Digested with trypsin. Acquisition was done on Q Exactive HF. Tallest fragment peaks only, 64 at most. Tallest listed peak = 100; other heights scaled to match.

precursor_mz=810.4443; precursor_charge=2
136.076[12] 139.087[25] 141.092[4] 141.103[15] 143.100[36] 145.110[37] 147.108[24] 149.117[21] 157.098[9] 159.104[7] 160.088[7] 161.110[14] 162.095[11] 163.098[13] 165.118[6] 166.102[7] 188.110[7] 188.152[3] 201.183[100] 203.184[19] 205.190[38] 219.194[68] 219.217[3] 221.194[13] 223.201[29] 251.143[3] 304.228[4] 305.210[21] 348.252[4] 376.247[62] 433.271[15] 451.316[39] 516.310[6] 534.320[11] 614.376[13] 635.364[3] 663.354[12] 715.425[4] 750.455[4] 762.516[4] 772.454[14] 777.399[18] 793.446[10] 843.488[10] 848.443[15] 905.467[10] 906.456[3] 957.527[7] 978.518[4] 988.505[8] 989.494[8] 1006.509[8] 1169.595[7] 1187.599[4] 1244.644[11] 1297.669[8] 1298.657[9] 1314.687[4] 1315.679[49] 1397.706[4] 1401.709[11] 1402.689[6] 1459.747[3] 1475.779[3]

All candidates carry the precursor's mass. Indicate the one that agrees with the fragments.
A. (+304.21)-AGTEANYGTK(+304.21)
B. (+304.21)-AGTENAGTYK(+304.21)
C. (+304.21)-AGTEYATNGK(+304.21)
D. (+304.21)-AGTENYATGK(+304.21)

Best fit: B
Counting the matched b and y ions gives 11 for A, 17 for B, 9 for C and 11 for D.

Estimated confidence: confident
Matched peaks: 451.316 [y1]; 614.376 [y2]; 715.425 [y3]; 772.454 [y4]; 843.488 [y5]; 957.527 [y6]; 1187.599 [y8]; 1244.644 [y9]; 376.247 [b1]; 433.271 [b2]; 534.320 [b3]; 663.354 [b4]; 777.399 [b5]; 848.443 [b6]; 905.467 [b7]; 1006.509 [b8]; 1169.595 [b9]; 516.310 [b3-H2O]; 988.505 [b8-H2O]; 989.494 [b8-NH3]; 348.252 [a1]; 635.364 [a4]; 978.518 [a8]; 136.076 [imm. Y]; 305.210 [whole tag]